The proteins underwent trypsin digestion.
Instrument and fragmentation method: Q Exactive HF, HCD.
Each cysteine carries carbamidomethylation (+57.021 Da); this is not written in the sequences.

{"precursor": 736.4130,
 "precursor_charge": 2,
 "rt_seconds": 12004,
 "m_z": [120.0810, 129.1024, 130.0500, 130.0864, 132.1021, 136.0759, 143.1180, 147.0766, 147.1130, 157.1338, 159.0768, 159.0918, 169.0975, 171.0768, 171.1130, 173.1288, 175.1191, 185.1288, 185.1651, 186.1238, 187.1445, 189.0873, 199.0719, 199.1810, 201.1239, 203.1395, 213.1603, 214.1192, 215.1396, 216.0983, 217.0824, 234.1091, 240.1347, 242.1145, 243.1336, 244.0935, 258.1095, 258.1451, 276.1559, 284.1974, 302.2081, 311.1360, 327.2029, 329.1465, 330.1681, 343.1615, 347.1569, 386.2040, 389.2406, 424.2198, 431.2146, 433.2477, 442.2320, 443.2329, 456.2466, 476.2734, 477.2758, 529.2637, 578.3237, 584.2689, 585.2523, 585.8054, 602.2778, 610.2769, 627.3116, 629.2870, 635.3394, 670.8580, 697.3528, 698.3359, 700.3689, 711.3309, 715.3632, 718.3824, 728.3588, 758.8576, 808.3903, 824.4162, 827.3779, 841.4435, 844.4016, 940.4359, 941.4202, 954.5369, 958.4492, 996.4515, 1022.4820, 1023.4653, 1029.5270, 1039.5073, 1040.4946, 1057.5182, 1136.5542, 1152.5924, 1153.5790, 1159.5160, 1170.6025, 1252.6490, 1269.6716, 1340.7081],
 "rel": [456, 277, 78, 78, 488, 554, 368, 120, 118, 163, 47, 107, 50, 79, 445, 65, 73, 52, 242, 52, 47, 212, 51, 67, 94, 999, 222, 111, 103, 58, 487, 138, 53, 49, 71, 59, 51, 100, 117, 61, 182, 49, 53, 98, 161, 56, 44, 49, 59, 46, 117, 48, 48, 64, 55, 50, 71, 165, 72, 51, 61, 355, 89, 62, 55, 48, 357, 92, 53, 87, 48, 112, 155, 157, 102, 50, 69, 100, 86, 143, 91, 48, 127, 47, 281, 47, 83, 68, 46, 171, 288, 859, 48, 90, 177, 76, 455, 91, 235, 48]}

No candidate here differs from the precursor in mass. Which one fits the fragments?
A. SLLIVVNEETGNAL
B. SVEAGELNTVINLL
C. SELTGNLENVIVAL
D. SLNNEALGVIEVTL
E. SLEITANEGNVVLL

(C)

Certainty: confident
Interpreted peaks:
| m/z | ion |
|---|---|
| 132.1021 | y1 |
| 143.1180 | int(VA-28) |
| 159.0768 | int(TG) |
| 171.1130 | int(VA) |
| 185.1288 | y2-18 |
| 185.1651 | int(VI-28) |
| 186.1238 | int(NV-28) |
| 187.1445 | int(LT-28) |
| 189.0873 | a2 |
| 199.0719 | b2-18 |
| 203.1395 | y2 |
| 213.1603 | int(VI) |
| 214.1192 | int(NV) |
| 215.1396 | int(LT) |
| 216.0983 | int(EN-28) |
| 217.0824 | b2 |
| 243.1336 | int(EL) |
| 244.0935 | int(EN) |
| 284.1974 | y3-18 |
| 302.2081 | y3 |
| 327.2029 | int(NVI) |
| 330.1681 | b3 |
| 343.1615 | int(ENV) |
| 386.2040 | int(LTGN) |
| 431.2146 | b4 |
| 456.2466 | int(LENV) |
| 584.2689 | b6-18 |
| 585.2523 | b6-17 |
| 602.2778 | b6 |
| 697.3528 | b7-18 |
| 698.3359 | b7-17 |
| 715.3632 | b7 |
| 827.3779 | b8-17 |
| 844.4016 | b8 |
| 940.4359 | b9-18 |
| 941.4202 | b9-17 |
| 958.4492 | b9 |
| 1029.5270 | a10 |
| 1039.5073 | b10-18 |
| 1040.4946 | b10-17 |
| 1057.5182 | b10 |
| 1152.5924 | b11-18 |
| 1153.5790 | b11-17 |
| 1170.6025 | b11 |
| 1252.6490 | b12-17 |
| 1269.6716 | b12 |
| 1340.7081 | b13 |